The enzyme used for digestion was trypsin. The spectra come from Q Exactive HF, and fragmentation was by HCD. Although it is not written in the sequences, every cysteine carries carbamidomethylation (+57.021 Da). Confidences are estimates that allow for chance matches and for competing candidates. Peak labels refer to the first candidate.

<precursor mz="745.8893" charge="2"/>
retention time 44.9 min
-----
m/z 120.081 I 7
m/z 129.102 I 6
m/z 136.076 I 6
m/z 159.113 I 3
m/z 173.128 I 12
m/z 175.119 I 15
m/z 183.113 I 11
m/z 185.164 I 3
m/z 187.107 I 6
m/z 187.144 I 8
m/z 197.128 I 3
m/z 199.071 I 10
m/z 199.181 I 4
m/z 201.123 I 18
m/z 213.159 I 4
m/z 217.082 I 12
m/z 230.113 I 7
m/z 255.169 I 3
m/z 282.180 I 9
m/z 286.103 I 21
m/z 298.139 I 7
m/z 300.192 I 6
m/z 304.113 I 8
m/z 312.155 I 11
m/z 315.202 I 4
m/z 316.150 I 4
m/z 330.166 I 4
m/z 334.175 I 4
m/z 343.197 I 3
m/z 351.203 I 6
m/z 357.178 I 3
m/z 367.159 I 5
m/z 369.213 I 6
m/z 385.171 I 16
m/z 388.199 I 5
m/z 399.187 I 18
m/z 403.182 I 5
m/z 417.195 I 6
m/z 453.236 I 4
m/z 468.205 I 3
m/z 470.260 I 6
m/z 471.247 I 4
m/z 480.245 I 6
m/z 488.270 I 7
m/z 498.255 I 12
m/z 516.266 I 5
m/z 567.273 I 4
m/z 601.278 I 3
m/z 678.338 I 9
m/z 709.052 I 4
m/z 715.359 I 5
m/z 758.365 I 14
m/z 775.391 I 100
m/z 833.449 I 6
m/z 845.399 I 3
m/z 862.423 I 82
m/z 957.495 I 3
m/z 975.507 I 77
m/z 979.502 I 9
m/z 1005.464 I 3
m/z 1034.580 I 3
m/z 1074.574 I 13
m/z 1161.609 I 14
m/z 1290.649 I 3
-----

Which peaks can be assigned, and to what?
120.081 = immonium F | 159.113 = int SV-CO | 173.128 = a(2) | 175.119 = y(1) | 183.113 = b(2)-H2O | 185.164 = int VL-CO | 187.107 = int SV | 199.071 = int SE-H2O | 201.123 = b(2) | 213.159 = int VL | 217.082 = int SE | 282.180 = int SVL-H2O | 286.103 = int SES-H2O | 298.139 = int ESV-H2O | 300.192 = int SVL | 304.113 = int SES | 312.155 = b(3)-H2O | 316.150 = int ESV | 330.166 = b(3) | 388.199 = y(6)++ | 399.187 = b(4)-H2O | 403.182 = int SESV | 417.195 = b(4) | 488.270 = a(5) | 498.255 = b(5)-H2O | 516.266 = b(5) | 601.278 = int PPCFV | 678.338 = y(5) | 758.365 = y(6)-NH3 | 775.391 = y(6) | 845.399 = y(7)-NH3 | 862.423 = y(7) | 957.495 = y(8)-H2O | 975.507 = y(8) | 1074.574 = y(9) | 1161.609 = y(10) | 1290.649 = y(11)

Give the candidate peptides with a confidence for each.
LSESVLSPPCFVR
Reliability: 0.99
Competing matches: none close